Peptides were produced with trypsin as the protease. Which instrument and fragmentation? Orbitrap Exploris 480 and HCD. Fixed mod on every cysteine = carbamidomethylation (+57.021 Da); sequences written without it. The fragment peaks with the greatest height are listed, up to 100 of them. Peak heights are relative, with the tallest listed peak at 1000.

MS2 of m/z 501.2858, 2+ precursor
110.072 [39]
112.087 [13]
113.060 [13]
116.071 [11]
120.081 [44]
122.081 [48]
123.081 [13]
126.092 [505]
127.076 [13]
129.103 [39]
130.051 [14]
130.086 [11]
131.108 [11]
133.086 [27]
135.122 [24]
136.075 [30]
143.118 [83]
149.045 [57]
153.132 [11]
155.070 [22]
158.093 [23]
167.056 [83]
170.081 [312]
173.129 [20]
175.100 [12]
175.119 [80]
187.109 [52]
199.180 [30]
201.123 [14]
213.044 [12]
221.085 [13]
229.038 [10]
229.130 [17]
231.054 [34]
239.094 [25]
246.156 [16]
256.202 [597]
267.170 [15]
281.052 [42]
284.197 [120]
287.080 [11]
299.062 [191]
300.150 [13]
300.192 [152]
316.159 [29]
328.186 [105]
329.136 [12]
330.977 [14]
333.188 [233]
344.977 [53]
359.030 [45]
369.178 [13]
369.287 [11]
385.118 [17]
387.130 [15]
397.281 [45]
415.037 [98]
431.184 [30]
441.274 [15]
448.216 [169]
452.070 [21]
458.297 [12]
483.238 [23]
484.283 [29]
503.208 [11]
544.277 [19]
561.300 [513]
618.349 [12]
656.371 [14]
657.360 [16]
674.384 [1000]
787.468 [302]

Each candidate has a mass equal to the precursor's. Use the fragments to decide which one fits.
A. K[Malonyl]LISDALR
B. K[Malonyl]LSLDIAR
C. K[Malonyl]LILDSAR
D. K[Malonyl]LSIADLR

(C)
b and y ions matched: 6 for A, 5 for B, 9 for C and 4 for D.

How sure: very high
Interpreted peaks:
- 674.384: y6
- 561.300: y5
- 787.468: y7
- 333.188: y3
- 448.216: y4
- 300.192: a2
- 328.186: b2
- 175.119: y1
- 187.109: a1
- 431.184: y4-NH3
- 316.159: y3-NH3
- 158.093: y1-NH3
- 544.277: y5-NH3
- 229.130: y2-NH3
- 657.360: y6-NH3
- 246.156: y2
- 441.274: b3
- 656.371: y6-H2O
- 112.087: imm R-NH3